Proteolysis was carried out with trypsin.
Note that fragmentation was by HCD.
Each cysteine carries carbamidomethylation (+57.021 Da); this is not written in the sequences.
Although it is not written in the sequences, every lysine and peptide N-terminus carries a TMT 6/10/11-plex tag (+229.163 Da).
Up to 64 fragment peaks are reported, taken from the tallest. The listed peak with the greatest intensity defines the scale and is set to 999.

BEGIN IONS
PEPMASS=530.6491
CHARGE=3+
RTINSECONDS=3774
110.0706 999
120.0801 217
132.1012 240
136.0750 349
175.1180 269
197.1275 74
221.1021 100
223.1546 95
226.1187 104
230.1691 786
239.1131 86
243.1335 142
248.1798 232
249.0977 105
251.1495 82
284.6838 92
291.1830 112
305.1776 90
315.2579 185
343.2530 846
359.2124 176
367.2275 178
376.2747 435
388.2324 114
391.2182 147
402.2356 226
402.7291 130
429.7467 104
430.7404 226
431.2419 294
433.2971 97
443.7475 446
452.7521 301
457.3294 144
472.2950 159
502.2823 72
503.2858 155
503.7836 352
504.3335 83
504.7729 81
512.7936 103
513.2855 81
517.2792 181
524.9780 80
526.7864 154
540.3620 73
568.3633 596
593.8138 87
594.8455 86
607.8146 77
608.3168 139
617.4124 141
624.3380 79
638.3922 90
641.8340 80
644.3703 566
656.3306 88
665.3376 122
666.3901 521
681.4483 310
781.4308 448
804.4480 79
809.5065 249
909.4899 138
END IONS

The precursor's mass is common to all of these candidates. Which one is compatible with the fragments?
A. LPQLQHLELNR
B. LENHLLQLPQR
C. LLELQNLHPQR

A, that is, LPQLQHLELNR. b and y ions matched to peaks: 11 for A, 4 for B and 4 for C.

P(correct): 99%
Peaks accounted for: 110.07: immonium H; 175.12: y1; 230.17: cleaved tag; 315.26: a1; 343.25: b1; 391.22: y6^2; 524.98: precursor-NH3^3; 568.36: b3; 594.85: b8^2; 624.34: y10^2; 644.37: y5; 681.45: b4; 781.43: y6; 809.51: b5; 909.49: y7